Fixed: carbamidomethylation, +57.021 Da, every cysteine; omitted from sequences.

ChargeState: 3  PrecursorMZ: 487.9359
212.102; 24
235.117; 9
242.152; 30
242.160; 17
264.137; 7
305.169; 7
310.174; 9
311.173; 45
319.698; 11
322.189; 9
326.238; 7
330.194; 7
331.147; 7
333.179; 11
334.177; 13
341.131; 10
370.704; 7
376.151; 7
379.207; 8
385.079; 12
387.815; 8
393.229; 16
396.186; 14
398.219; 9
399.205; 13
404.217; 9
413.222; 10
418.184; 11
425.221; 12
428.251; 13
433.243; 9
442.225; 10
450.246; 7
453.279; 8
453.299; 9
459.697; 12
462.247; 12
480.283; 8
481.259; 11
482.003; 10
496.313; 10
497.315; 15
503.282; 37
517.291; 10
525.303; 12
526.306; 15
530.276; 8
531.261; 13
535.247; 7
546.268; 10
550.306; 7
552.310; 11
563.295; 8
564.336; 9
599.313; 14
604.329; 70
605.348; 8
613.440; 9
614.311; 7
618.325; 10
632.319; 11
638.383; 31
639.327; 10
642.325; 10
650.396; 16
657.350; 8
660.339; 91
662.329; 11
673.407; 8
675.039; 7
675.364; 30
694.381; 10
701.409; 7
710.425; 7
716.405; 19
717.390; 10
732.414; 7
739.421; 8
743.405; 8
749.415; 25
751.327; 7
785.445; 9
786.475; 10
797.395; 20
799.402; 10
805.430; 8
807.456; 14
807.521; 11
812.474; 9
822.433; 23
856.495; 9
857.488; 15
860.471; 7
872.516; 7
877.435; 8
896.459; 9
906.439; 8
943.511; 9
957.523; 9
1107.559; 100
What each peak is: {"563.295": "y5", "660.339": "y6", "797.395": "y7", "399.205": "y7^2", "896.459": "y8", "1107.559": "y10", "639.327": "y12^2", "242.152": "b3", "546.268": "y5-17", "642.325": "y6-18", "785.445": "b8-17", "311.173": "int PNV"}
Assignment: IAGLPNVHPLDMGK 99%
Mods: none; Chemical formula: C65H108N18O18S; Calculated mass: 1460.7810 Da; Precursor mass error: +3.3 ppm; Protein match: Dihydrolipoyl dehydrogenase (lpdA-1, Q57D13); Residues: 354-367; Species: Brucella abortus
Apparently also in the isolation window: GEKLPIFATVAEGK, charge 3, m/z 487.28; its peaks: y3 333.179, y4 404.217, b4 428.251, y5 503.282, b5 525.303, y6 604.329, b6 638.383, y7 675.364, y8 822.433, b8 856.495

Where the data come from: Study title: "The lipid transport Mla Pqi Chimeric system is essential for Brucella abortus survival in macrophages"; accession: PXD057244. Source species: Brucella abortus. Recorded for this sample: material: cell lysate; extract: Strep-tag affinity pull-down of MpcA (MagStrep XT beads). Digestion of the proteins employed trypsin. Which instrument? timsTOF Pro.